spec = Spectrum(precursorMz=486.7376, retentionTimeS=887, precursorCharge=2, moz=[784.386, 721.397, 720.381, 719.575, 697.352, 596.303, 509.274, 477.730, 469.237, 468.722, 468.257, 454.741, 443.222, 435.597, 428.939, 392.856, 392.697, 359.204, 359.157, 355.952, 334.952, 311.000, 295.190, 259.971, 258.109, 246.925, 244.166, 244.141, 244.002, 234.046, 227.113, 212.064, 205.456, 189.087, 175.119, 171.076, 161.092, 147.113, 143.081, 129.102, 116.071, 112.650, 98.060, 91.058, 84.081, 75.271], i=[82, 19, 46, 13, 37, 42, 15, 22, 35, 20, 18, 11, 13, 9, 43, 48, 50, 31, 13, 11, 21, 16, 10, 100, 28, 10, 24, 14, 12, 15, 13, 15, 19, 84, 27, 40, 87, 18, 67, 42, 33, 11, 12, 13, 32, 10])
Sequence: STSTSSM(+15.99)KK
Estimated confidence: 0.99
Error: +1.3 ppm | Share of listed intensity explained: 46% | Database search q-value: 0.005 | From protein: Microtubule-associated protein 4 (MAP4, P27816) | Location: 863-871 | Species: Homo sapiens | Observed mass: 971.461 Da | Order not fixed by the main ion series: S6-K8
Assignments:
mz,ion
147.113,y1
509.274,y4
596.303,y5
697.352,y6
784.386,y7
392.697,y7^2
443.222,y8^2
189.087,b2
129.102,y1-18
171.076,b2-18
258.109,b3-18
359.157,b4-18
161.092,a2
454.741,prec-64^2
477.730,prec-18^2
84.081,imm. K-17

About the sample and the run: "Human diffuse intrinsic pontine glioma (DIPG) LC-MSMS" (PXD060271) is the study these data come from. The sample was prepared from Homo sapiens. Digested with trypsin. Fragmentation: HCD; instrument: Q Exactive HF.